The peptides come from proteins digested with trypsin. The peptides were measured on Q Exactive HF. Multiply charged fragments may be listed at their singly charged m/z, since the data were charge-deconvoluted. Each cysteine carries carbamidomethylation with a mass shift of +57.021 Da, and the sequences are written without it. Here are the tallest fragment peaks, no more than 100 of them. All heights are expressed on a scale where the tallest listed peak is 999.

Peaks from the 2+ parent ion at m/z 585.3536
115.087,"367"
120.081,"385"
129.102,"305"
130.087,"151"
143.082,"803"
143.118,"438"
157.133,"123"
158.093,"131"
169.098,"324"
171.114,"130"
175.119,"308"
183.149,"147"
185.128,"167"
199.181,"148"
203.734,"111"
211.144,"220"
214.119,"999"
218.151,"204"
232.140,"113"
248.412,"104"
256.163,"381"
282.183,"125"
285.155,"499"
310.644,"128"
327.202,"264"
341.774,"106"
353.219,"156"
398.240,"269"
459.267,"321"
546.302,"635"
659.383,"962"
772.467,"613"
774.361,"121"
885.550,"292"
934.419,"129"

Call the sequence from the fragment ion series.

With m/z 585.3536 and charge 2+, the precursor has a neutral mass of 1168.693 Da.

y ions, from the C-terminus, starting at water plus a proton (19.018):
y1 175.119: +156.101 = R
y2 232.140: +57.021 = G
y ion 459.267: +227.127 = possibly A + R, or L/I + N, or Q + V (order not shown)
y ion 546.302: +87.035 = S
y ion 659.383: +113.081 = L/I
y ion 772.467: +113.084 = L/I
y ion 885.550: +113.083 = L/I
MH+ - last y ion: 284.15 = possibly Q + R (order not shown)

b series from the N-terminal end, starting value H+ (1.007):
b2 143.082: +142.075 = tentatively A + A
b3 214.119: +71.037 = A
b4 285.155: +71.036 = A
b5 398.240: +113.085 = L/I

Result: [gap 142.075]AALLLS[gap 227.127]GR, incomplete where a mass is shown. L stands for leucine or isoleucine, which have the same mass.

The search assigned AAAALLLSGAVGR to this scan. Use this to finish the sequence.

The gap of 142.075 is AA, calculated 142.074.
The gap of 227.127 is GAV, calculated 227.127.
The whole peptide comes to 1168.693 Da, against 1168.693 measured.

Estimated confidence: 99%
Annotated peaks:
115.087,a2
143.082,b2
143.118,AV-28 internal
157.133,AL-28 internal
158.093,y1-17
171.114,AV internal
175.119,y1
185.128,AL internal
214.119,b3
232.140,y2
256.163,AAL internal
285.155,b4
327.202,AAAL internal
398.240,b5
459.267,y5
546.302,y6
659.383,y7
772.467,y8
885.550,y9